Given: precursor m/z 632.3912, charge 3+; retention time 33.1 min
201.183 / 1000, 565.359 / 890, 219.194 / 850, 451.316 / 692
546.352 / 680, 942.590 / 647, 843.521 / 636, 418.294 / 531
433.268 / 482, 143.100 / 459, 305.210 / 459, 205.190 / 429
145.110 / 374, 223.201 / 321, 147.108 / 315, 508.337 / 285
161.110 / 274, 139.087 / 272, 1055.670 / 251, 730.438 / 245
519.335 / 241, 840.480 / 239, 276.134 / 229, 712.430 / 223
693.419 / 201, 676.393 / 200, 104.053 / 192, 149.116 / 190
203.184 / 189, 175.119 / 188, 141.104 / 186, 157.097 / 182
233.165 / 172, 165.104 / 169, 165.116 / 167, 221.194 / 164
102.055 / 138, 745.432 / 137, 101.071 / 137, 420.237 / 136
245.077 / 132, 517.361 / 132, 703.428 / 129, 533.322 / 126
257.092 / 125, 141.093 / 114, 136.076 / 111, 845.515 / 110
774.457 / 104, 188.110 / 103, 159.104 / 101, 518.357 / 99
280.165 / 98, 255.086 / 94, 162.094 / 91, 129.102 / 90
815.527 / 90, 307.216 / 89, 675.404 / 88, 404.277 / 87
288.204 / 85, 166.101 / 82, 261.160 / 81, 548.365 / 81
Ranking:
1. [+304.2054]-QLPSLVLFQGGK[+304.2054] - 99%
Modified residues: an iTRAQ 8-plex tag on the N-terminus and an iTRAQ 8-plex tag on K12
Theoretical neutral mass: 1894.1501 Da
Precursor mass error: +0.9 ppm
Bonds covered: 10 of 11
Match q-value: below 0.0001
Stretches of unproven order: P3-S4
Fragment ions: 101.071 is Q immonium; 305.210 is tag ion; 433.268 is b1; 451.316 is y1; 508.337 is y2; 518.357 is a2; 546.352 is b2; 565.359 is y3; 675.404 is y10 2+; 676.393 is y4-NH3; 693.419 is y4; 712.430 is b4-H2O; 730.438 is b4; 815.527 is a5; 840.480 is y5; 843.521 is b5; 942.590 is b6; 1055.670 is b7

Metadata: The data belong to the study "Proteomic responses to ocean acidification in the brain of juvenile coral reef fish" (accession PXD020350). The biological material was derived from Acanthochromis polyacanthus. The sample: material: whole brain; time: juvenile, 5 weeks old; extract: protein, tryptic peptides, SCX fractionated; mixed channels: control and elevated CO2 (short-term, long-term, inter-generational) for sensitive and tolerant parental phenotypes. Protease used: trypsin. Analysis was carried out on Q Exactive HF.